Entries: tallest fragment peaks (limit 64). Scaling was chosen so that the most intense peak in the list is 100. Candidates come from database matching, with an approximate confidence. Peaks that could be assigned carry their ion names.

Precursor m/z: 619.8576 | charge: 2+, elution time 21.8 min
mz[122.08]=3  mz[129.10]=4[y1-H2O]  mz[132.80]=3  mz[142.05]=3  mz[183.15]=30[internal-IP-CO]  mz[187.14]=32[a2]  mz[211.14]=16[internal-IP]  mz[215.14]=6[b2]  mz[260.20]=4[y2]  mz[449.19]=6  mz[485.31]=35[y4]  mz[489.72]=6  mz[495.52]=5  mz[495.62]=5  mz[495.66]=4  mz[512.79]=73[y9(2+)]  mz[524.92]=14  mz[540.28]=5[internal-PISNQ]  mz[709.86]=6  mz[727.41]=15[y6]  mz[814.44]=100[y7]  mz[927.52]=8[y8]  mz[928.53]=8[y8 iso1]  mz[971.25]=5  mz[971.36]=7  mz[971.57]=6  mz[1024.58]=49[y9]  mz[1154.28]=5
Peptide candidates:
1. TIPISNQPQLK | 99%
Theoretical neutral mass: 1237.7030 Da
Error: -1.9 ppm
Source protein: Uncharacterized protein (SS50377_15187, V6LJW4)
Residues: 386-396
Neutral mass: 1237.701 Da
Order taken from the database: T1-I2, N6-Q7, P8-Q9, L10-K11

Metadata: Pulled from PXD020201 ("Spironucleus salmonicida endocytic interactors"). Source organism: Spironucleus salmonicida. Experimental condition: extract: native anti-HA co-immunoprecipitation eluate. Protease: trypsin. The experiment used Orbitrap Fusion Lumos as its mass spectrometer.